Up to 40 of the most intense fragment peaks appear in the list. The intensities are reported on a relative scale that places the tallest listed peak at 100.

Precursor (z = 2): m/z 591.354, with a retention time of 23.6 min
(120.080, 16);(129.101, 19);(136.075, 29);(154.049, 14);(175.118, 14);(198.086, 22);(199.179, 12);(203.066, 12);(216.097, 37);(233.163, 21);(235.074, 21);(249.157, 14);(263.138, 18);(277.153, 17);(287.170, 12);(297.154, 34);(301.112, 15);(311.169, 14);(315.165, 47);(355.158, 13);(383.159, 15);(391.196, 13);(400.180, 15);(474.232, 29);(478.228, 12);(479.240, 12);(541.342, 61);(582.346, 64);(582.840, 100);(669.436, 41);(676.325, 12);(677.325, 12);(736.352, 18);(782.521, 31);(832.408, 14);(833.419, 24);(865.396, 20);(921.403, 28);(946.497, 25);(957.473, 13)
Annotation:
175.118,y1
541.342,y5
669.436,y6
782.521,y7
301.112,b3
400.180,b4
582.346,parent-H2O++
582.840,parent-NH3++
Call: QGDVIKPGVIR - 0.99
Mods: none
Molecular formula: C52H92N16O15
Calculated monoisotopic mass: 1180.6928 Da
Bond coverage: 5 of 10
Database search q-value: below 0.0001
Precursor neutral mass: 1180.693 Da

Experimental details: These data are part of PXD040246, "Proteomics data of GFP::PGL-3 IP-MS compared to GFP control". Sample organism: Caenorhabditis elegans. Experimental condition: material: embryos; treatment: heat stress (26 °C); extract: GFP-Trap immunoprecipitation. Digestion was done with trypsin. Which instrument and fragmentation? Orbitrap Exploris 480 and HCD.